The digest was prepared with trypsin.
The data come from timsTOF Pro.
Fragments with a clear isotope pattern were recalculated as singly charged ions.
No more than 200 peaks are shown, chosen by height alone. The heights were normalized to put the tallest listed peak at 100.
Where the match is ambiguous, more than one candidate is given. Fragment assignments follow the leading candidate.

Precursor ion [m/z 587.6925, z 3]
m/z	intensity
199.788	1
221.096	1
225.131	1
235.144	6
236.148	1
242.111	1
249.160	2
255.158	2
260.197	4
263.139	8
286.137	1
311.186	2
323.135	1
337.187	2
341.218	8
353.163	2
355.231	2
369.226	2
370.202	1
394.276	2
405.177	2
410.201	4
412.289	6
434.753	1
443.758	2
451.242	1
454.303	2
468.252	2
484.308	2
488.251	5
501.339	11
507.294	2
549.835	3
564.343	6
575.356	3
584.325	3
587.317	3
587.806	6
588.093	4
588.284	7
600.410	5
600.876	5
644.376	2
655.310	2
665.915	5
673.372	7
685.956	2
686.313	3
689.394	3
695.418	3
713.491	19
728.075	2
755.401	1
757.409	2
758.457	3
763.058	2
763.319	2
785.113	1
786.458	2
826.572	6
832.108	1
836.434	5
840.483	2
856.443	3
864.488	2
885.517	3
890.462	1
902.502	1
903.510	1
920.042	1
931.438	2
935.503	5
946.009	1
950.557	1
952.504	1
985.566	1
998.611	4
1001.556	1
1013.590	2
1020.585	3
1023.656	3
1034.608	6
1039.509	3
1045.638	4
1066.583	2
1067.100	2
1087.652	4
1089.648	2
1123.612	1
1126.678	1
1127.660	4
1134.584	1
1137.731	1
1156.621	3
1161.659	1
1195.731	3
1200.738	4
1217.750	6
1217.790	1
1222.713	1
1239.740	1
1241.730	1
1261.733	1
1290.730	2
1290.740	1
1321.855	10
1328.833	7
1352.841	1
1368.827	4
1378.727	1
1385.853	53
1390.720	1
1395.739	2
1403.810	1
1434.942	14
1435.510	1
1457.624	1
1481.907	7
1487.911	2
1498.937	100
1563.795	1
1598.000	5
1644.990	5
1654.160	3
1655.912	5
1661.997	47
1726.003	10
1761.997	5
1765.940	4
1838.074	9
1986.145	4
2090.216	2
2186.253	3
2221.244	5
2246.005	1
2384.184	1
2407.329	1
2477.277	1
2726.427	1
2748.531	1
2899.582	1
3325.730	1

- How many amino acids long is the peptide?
  The peptide has 15 residues.

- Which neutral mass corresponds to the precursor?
  By the relation M = (m/z − 1.00728) × 3, M is 1760.056 Da.

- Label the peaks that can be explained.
  260.197: y(2) +LK | 501.339: y(4) +QI | 600.410: y(5) +V | 713.491: y(6) +L | 826.572: y(7) +I | 1087.652: y(9) +NM(+15.99) | 1200.738: y(10) +L | 600.876: y(10)^2 | 1328.833: y(11) +K | 1385.853: y(12) +G | 1498.937: y(13) +I | 1661.997: y(14) +Y | 263.139: b(2) +VY | 935.503: b(8) | 468.252: b(8)^2 | 1161.659: b(10) +IL | 484.308: y(4)-17 | 1023.656: y(9)-64 | 1321.855: y(12)-64 | 1368.827: y(12)-17 | 1434.942: y(13)-64 | 1481.907: y(13)-17 | 1598.000: y(14)-64 | 235.144: a(2) | 341.218: internal LVQ | 355.231: internal QIL | 412.289: internal IGKL | 454.303: internal ILVQ | 488.251: internal LNM(+15.99)I | 236.148: a(2) isotope

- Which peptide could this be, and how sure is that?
  #1 VYIGKLNM(+15.99)ILVQILK (99%)

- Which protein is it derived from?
  Exportin-1 (Xpo1, Q6P5F9), residues 125 to 139.

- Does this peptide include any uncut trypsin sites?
  1 left uncut: after K5.